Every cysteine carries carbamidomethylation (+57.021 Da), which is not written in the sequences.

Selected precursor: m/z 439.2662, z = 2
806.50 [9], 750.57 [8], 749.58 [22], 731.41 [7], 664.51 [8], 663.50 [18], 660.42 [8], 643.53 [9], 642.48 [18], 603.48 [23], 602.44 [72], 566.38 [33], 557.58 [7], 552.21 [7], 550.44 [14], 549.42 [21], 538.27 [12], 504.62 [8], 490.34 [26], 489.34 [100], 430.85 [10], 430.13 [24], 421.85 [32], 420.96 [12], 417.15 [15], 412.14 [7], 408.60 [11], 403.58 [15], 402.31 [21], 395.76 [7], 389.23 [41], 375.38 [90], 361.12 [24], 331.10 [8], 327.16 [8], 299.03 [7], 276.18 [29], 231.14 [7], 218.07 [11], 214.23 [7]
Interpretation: AGFLSAIAK
Confidence: 50%
Lower-ranked matches: AGFLSALAK, 50%
Measured neutral mass: 876.518 Da
Assigned peaks, taking the likeliest candidate: 218.07 is y2; 276.18 is b3; 375.38 is y7^2; 389.23 is b4; 402.31 is y4; 430.13 is prec-H2O^2; 489.34 is y5; 490.34 is y5 M+1; 602.44 is y6; 603.48 is y6 M+1; 642.48 is b7-H2O; 643.53 is b7-H2O M+1; 660.42 is b7; 731.41 is b8; 749.58 is y7; 750.57 is y7 M+1; 806.50 is y8

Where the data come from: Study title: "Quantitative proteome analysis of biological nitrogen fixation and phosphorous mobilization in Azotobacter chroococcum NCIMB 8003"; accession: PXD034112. The sample: organism: Azotobacter chroococcum; strain: NCIMB 8003; material: cells. Peptides were produced with trypsin as the protease. Instrument and fragmentation method: Orbitrap Fusion, CID. Fragment tolerance: 0.5 m/z.